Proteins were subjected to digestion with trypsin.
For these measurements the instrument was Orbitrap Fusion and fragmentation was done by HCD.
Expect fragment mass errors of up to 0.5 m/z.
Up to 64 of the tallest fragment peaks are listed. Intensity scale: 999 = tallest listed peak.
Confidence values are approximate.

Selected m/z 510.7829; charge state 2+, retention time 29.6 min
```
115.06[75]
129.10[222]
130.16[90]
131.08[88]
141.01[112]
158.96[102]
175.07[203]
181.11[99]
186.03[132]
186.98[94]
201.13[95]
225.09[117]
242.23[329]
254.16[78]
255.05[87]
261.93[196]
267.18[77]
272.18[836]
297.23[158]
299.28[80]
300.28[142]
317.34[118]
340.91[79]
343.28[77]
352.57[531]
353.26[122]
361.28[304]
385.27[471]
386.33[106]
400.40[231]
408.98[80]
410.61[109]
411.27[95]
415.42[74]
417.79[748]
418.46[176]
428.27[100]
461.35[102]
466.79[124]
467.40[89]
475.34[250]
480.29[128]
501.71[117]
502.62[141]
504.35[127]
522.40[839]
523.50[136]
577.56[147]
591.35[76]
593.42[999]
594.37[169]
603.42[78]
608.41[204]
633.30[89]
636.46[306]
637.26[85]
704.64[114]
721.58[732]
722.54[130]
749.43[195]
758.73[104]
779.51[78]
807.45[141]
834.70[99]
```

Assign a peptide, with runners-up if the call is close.
ADIQAHLPR
Conf.: near certain

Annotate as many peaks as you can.
y1 = 175.07 | y3 = 385.27 | y4 = 522.40 | y4^2+ = 261.93 | y5 = 593.42 | y5^2+ = 297.23 | y6 = 721.58 | y6^2+ = 361.28 | y7 = 834.70 | y7^2+ = 417.79 | y8^2+ = 475.34 | b3 = 300.28 | b4 = 428.27 | b6 = 636.46 | b7 = 749.43 | y2-H2O = 254.16 | b4-NH3 = 411.27 | y2 or a3 = 272.18 | p-H2O^2+ = 501.71 | y3 13C = 386.33 | y4 13C = 523.50 | y5 13C = 594.37 | b6 13C = 637.26 | y6 13C = 722.54

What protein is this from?
Cobalamin biosynthesis protein CobW (cobW, A0AAX3WLI1), residues 199 to 207 (shared; other genes: 1).

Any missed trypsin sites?
Zero.